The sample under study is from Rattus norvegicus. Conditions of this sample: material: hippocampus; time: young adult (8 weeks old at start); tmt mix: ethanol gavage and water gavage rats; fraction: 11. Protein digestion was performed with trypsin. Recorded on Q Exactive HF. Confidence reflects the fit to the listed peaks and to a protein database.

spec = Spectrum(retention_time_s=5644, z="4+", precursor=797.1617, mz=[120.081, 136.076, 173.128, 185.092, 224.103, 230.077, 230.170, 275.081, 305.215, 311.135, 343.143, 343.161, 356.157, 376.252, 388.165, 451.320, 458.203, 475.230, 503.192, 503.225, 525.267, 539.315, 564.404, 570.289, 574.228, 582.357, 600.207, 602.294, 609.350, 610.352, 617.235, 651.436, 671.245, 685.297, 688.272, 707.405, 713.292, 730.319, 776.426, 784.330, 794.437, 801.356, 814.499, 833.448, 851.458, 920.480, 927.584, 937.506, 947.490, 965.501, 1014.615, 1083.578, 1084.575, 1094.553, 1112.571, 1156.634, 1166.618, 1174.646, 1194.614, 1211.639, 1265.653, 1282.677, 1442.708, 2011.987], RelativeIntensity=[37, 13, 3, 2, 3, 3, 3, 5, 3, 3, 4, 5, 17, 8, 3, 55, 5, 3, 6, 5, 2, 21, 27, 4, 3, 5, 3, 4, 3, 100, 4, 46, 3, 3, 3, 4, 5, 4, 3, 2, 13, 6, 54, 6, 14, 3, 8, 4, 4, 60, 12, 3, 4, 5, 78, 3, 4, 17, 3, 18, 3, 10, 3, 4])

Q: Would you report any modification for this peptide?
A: Yes - a TMTpro tag on the N-terminus, carbamidomethylation on C11, carbamidomethylation on C18 and a TMTpro tag on K24.

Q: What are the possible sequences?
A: (tmtpro)-AYAPSGNFVAC(cam)GGLDNIC(cam)SIYSLK(tmtpro) 99%

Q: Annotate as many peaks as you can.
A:
mz,ion
120.081,immonium F
136.076,immonium Y
185.092,int. PS
230.077,int. DN
275.081,int. C(cam)GG
305.215,tag ion
343.161,int. LDN
356.157,int. PSGN
376.252,b1
388.165,int. NIC(cam)
451.320,y1
503.192,int. DNIC(cam)
503.225,int. PSGNF
539.315,b2
564.404,y2
582.357,a3
602.294,int. PSGNFV
610.352,b3
651.436,y3
707.405,b4
776.426,b5-H2O
794.437,b5
814.499,y4
833.448,b6-H2O
851.458,b6
927.584,y5
937.506,a7
947.490,b7-H2O
965.501,b7
1014.615,y6
1084.575,a8
1094.553,b8-H2O
1112.571,b8
1156.634,y7-H2O
1174.646,y7
1194.614,b9-NH3
1211.639,b9
1265.653,b10-NH3
1282.677,b10
1442.708,b11
2011.987,b17